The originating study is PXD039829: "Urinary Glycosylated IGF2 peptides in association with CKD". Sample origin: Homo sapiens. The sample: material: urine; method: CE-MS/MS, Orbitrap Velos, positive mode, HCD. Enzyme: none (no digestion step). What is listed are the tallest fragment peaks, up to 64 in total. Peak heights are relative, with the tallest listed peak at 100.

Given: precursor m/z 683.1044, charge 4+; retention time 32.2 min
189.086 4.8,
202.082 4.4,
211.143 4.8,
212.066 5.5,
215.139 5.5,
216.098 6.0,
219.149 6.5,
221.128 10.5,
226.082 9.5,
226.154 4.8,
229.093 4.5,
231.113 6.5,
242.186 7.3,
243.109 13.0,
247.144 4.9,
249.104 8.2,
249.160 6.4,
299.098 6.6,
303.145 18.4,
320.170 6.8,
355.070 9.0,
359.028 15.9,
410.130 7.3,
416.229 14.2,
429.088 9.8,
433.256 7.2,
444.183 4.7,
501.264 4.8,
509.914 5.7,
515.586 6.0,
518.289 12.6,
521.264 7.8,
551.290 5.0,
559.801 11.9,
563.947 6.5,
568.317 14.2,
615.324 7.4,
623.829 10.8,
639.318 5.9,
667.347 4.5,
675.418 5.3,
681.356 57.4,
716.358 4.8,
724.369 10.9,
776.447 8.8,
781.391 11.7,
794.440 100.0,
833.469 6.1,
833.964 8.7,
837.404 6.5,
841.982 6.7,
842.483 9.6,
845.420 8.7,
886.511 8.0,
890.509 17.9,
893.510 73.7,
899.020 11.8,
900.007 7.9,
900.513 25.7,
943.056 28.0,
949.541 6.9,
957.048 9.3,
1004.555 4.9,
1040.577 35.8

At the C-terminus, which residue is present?
Glutamate, E.

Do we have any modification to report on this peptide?
No, nothing to report.

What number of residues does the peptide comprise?
23 amino acid residues.

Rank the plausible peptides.
AALKKYNSQNQSNNQFVLYRITE (prob. 0.99)

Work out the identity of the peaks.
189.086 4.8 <?>,
202.082 4.4 <internal NS>,
211.143 4.8 <?>,
212.066 5.5 <?>,
215.139 5.5 <internal IT>,
216.098 6.0 <internal SQ>,
219.149 6.5 <internal FV-CO>,
221.128 10.5 <?>,
226.082 9.5 <?>,
226.154 4.8 <?>,
229.093 4.5 <internal NN>,
231.113 6.5 <?>,
242.186 7.3 <internal LK>,
243.109 13.0 <internal QN>,
247.144 4.9 <internal FV>,
249.104 8.2 <?>,
249.160 6.4 <?>,
299.098 6.6 <?>,
303.145 18.4 <?>,
320.170 6.8 <internal YR>,
355.070 9.0 <?>,
359.028 15.9 <?>,
410.130 7.3 <?>,
416.229 14.2 <?>,
429.088 9.8 <?>,
433.256 7.2 <internal LYR>,
444.183 4.7 <internal NSQN>,
501.264 4.8 <y4-NH3>,
509.914 5.7 <?>,
515.586 6.0 <?>,
518.289 12.6 <y4>,
521.264 7.8 <b14+++>,
551.290 5.0 <b10-NH3++>,
559.801 11.9 <b10++>,
563.947 6.5 <b15+++>,
568.317 14.2 <?>,
615.324 7.4 <?>,
623.829 10.8 <b11++>,
639.318 5.9 <?>,
667.347 4.5 <b12++>,
675.418 5.3 <b6>,
681.356 57.4 <y5>,
716.358 4.8 <?>,
724.369 10.9 <b13++>,
776.447 8.8 <?>,
781.391 11.7 <b14++>,
794.440 100.0 <y6>,
833.469 6.1 <?>,
833.964 8.7 <?>,
837.404 6.5 <?>,
841.982 6.7 <?>,
842.483 9.6 <?>,
845.420 8.7 <b15++>,
886.511 8.0 <?>,
890.509 17.9 <?>,
893.510 73.7 <y7>,
899.020 11.8 <?>,
900.007 7.9 <?>,
900.513 25.7 <?>,
943.056 28.0 <?>,
949.541 6.9 <?>,
957.048 9.3 <?>,
1004.555 4.9 <b9>,
1040.577 35.8 <y8>

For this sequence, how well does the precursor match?
From the calculated m/z, 683.1056, an error of -1.8 ppm follows.